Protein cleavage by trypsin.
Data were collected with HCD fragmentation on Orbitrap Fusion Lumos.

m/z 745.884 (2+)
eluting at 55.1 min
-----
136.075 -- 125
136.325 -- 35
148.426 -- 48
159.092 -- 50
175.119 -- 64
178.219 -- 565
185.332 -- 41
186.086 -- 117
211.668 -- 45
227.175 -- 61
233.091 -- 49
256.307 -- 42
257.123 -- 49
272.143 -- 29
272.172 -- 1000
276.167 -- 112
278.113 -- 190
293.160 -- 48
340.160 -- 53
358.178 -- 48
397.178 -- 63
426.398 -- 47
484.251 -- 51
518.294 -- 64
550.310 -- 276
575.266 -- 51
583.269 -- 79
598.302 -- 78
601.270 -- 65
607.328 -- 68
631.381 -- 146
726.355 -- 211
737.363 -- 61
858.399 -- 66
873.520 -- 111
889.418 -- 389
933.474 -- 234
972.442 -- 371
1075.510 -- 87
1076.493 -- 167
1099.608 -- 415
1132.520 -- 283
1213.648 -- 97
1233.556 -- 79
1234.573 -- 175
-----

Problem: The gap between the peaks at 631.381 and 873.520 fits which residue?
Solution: The spacing of 242.139 matches lysine (K) with a diglycine remnant of ubiquitin, whose residue mass is 242.138.

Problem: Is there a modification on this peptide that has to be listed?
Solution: Yes, record a diglycine remnant of ubiquitin on K6.

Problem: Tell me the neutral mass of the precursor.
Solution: The m/z less the proton mass (1.00728), all multiplied by 2, is 1489.753 Da.

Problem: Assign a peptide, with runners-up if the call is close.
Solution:
- YNNPEK(+114.04)LLETR, 0.99

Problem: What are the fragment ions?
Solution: imm Y (136.075); y1+ (175.119); y2+ (276.167); b2+ (278.113); y4+ (518.294); y8++ (550.310); y9++ (607.328); y5+ (631.381); p-NH3++ (737.363); y6+ (873.520); y8+ (1099.608); y9+ (1213.648)
Probably mixed in: GGAATGWYGANPDPR/2 at m/z 745.34, with b3+ (186.086); b4+ (257.123); y2+ (272.172); y4+ (484.251); b7+ (601.270); y7+ (726.355); y8+ (889.418); y10+ (1132.520)